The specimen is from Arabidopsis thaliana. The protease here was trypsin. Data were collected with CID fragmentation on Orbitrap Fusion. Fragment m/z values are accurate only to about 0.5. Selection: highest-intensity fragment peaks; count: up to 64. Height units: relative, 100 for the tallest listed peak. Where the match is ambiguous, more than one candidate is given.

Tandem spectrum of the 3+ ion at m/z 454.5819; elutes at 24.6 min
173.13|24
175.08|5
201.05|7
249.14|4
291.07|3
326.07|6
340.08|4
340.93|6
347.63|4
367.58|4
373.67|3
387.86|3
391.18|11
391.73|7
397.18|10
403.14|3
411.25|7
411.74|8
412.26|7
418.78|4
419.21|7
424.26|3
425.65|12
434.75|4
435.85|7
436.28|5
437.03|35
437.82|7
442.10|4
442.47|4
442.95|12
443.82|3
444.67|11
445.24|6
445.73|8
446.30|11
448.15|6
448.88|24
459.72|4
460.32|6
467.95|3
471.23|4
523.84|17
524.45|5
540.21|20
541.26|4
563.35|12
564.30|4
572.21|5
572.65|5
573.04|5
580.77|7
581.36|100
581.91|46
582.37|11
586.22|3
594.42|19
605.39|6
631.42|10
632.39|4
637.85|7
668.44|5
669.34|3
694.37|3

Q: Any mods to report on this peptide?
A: No, there is none to report.

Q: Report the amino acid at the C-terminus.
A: R = arginine.

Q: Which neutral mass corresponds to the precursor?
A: Multiplying (m/z − 1.00728) by 3 gives a neutral mass of 1360.724 Da.

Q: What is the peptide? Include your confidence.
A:
- SLDKHLQEVHR	0.99

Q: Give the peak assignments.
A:
175.08,y1
411.25,y3
540.21,y4
668.44,y5
391.18,y6^2+
523.84,y8^2+
425.65,y10^3+
201.05,b2
694.37,b6
594.42,b10^2+
563.35,b5-H2O
173.13,a2
581.36,b5 or y9^2+
448.88,prec-H2O^3+
541.26,y4 isotope
564.30,b5-H2O isotope
669.34,y5 isotope

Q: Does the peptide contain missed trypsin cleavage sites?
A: Count: 1. Location: after K4.